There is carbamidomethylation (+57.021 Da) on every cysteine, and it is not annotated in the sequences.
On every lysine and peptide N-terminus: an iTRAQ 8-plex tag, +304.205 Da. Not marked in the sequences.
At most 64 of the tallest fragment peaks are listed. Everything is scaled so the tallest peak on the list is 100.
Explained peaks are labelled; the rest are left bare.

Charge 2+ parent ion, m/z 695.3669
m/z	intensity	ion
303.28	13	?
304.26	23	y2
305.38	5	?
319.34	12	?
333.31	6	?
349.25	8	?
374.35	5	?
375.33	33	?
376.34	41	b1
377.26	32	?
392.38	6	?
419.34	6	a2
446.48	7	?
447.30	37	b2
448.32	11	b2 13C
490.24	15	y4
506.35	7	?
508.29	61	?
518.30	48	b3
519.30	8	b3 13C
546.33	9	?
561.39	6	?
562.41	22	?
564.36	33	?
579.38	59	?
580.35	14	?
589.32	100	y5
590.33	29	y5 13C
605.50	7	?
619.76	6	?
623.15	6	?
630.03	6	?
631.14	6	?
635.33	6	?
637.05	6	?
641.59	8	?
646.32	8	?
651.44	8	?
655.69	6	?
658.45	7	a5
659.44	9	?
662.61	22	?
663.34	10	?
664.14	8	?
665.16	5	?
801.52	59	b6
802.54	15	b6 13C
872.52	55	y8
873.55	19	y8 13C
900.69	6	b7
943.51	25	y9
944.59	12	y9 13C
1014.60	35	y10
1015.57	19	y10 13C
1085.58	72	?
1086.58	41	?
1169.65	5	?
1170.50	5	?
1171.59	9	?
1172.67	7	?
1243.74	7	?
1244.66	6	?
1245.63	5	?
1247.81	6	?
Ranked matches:
  AAAPADVGEER (almost certain, 99%)
Modifications: only the fixed ones
Molecular formula: C51[13C]7H96N17[15N]O21
Theoretical neutral mass: 1388.7203 Da
Error: -0.7 ppm
Share of listed intensity explained: 48%
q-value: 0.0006
Residues whose order the peaks leave open: P4-D6, G8-E9, E10-R11

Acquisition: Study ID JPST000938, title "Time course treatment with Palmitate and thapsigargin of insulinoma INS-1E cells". Sample species: Rattus rattus. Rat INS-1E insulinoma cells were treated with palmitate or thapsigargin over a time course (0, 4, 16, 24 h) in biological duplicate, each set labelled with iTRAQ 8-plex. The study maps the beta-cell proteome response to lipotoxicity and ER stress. Recorded for this sample: material: INS-1E insulinoma cells; strain: INS-1E. Protein digestion was performed with trypsin. Fragmentation by CID; spectra measured on LTQ Orbitrap Velos. Fragment masses are of low resolution, good to about 0.5 m/z.